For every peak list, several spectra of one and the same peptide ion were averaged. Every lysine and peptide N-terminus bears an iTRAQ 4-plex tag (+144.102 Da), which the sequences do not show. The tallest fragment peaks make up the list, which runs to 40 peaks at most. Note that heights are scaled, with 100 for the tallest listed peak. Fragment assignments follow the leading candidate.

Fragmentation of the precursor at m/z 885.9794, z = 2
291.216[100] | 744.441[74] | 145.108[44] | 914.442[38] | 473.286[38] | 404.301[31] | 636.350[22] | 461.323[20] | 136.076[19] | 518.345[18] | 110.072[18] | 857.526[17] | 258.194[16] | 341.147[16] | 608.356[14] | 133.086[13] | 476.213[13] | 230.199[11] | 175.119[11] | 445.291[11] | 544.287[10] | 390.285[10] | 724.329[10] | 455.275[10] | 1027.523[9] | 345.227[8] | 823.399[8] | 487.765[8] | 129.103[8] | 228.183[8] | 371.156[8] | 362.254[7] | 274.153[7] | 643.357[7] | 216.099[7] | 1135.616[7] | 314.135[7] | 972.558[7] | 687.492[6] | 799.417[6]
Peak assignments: {"291.216": "y1", "404.301": "y2", "518.345": "y3", "744.441": "y5", "857.526": "y6", "972.558": "y7", "1135.616": "y8", "258.194": "b1", "345.227": "b2", "473.286": "b3", "636.350": "b4", "799.417": "b5", "914.442": "b6", "1027.523": "b7", "455.275": "b3-H2O", "230.199": "a1", "445.291": "a3", "608.356": "a4", "216.099": "int(SQ)", "341.147": "int(PEN)", "136.076": "imm Y", "145.108": "intact tag"}
Candidate: LSQYYDIPENIK
Certainty: high, 99%
PTMs: only the fixed ones; Calculated mass: 1769.9443 Da

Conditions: Origin (species): Plasmodium falciparum. Fragmentation method: HCD.